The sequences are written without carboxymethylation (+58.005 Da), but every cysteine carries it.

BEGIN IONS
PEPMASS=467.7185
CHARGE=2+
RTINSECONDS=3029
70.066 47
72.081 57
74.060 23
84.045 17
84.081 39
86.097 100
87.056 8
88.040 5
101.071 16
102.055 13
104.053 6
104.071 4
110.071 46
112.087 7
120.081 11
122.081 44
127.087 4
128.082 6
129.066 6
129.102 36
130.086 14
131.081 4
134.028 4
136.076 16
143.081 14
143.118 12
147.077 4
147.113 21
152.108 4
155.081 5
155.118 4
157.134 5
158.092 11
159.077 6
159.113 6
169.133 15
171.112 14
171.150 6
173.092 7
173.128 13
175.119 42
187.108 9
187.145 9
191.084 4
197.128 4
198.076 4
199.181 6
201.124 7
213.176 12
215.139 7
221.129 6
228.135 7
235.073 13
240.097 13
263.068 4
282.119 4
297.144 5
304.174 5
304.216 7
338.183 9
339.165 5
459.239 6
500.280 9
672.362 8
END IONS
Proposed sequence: TCTAPLDR - likely, 75%
Peak identities: y1+ (175.119); y4+ (500.280); y6+ (672.362); b2+ (263.068); y1-NH3+ (158.092); a1+ (74.060); a2+ (235.073); immonium P (70.066); immonium L/I (86.097); immonium D (88.040); immonium R-NH3 (112.087)

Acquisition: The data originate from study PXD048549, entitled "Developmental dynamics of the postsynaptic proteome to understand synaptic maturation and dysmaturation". The study covers Callithrix jacchus and Mus musculus. Postsynaptic density purified by differential and sucrose gradient centrifugation; reduction, carboxymethylation, desalting, trypsin digestion; nano-LC C18 250 min gradient on Q Exactive HF-X, positive mode, top-10 data-dependent acquisition, label-free quantification. Experimental condition: health: normal; time: adult; extract: postsynaptic density fraction. Protease for the digest: trypsin. The spectra come from Q Exactive HF-X, and fragmentation was by HCD.